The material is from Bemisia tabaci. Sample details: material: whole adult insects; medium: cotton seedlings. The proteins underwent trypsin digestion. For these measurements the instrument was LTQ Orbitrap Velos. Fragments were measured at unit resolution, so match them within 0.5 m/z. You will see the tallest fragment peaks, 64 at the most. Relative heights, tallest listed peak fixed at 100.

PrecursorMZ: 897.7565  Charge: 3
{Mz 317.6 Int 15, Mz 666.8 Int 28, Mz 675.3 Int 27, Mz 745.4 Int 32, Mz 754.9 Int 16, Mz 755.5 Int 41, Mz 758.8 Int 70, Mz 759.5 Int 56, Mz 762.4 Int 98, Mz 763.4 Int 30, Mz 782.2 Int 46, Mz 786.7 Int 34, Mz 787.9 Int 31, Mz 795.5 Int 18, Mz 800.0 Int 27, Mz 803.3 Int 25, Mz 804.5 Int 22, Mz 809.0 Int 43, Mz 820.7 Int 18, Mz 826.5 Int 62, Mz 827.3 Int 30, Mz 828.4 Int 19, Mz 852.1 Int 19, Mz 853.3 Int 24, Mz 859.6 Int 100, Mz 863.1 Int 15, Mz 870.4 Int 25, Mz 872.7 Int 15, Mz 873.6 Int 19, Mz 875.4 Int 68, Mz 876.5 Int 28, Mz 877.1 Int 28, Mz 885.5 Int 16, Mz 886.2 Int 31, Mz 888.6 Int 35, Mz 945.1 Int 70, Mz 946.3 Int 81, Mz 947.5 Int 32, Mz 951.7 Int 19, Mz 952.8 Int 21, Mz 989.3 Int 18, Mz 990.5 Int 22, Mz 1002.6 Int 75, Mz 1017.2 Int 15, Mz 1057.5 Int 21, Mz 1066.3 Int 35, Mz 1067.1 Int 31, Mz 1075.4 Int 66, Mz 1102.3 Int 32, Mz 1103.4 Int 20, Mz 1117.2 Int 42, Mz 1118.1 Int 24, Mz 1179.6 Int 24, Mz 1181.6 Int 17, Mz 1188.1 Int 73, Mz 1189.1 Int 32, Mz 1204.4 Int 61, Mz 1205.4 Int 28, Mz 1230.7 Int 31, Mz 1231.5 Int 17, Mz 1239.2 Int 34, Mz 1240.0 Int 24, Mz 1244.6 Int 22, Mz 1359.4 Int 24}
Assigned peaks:
- y6+, 675.3
- y7+, 762.4
- y8+, 875.4
- y9+, 946.3
- y10+, 1075.4
- y11+, 1204.4
- y12++, 666.8
- y14++, 795.5
- y15++, 852.1
- y16++, 945.1
- y17++, 1002.6
- y19++, 1117.2
- y20++, 1181.6
- y21++, 1239.2
- y21+++, 826.5
- y22+++, 859.6
- b7+, 803.3
- b8+, 989.3
- b9+, 1102.3
- b11+, 1359.4
- b13++, 809.0
- b14++, 873.6
- b20++, 1188.1
- b21++, 1244.6
- b13-H2O++, 800.0
- b18++ or y18++, 1066.3
- y7+ isotope, 763.4
- y8+ isotope, 876.5
- y9+ isotope, 947.5
- b9+ isotope, 1103.4
- y11+ isotope, 1205.4
Interpretation: DVDETKDWIQEKEEALSNEDLGK - confident
Monoisotopic mass: 2690.2559 Da
Precursor error: -3.1 ppm
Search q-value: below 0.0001
Protein match: SH3 domain-containing protein (BEMITA_LOCUS3371, A0A9P0CBB6)
Position in protein: 1270-1292
Species: Bemisia tabaci
Measured neutral mass: 2690.248 Da